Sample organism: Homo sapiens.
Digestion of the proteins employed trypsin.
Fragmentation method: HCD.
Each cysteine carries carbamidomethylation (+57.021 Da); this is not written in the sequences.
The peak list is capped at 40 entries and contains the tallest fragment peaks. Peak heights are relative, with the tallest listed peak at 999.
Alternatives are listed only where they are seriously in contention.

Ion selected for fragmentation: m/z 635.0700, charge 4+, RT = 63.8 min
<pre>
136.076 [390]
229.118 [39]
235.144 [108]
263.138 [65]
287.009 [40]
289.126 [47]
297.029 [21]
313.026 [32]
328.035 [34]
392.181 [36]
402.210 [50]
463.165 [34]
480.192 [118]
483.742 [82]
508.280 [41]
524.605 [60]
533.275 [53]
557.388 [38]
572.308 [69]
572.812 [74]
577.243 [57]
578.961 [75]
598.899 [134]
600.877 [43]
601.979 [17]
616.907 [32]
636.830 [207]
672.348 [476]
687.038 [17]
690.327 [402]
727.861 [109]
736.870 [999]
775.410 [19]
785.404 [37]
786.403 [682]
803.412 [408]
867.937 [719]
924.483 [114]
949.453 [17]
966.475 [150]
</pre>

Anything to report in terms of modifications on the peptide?
Yes, specifically oxidation on M2.

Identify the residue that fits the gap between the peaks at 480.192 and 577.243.
The spacing comes out at 97.051. That corresponds to proline (P), residue mass 97.053.

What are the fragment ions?
y4 (557.388), y8 2+ (508.280), y9 2+ +Q (572.308), y10 2+ +E (636.830), y11 2+ +A (672.348), y12 2+ +E (736.870), y13 2+ +V (786.403), y13 3+ (524.605), y14 2+ +Y (867.937), y14 3+ (578.961), y15 2+ +I (924.483), b4 (480.192), b5 +P (577.243), b6 +L (690.327), b7 +I (803.412), b8 +Y (966.475), y12-H2O 2+ (727.861), b4-NH3 (463.165), b7-H2O (785.404), b8-NH3 (949.453), internal-VE (229.118), internal-YV-CO (235.144), internal-YV (263.138), internal-YVE (392.181), imm(Y) (136.076), y9 2+ M+1 (572.812)

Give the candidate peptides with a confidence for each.
QM[Oxidation]GFPLIYVEAEQVEDDRLLR
Confidence: secure, 99%

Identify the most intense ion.
At m/z 736.870 the ion is y12 2+, which denotes the last 12 residues (EAEQVEDDRLLR), charge 2+.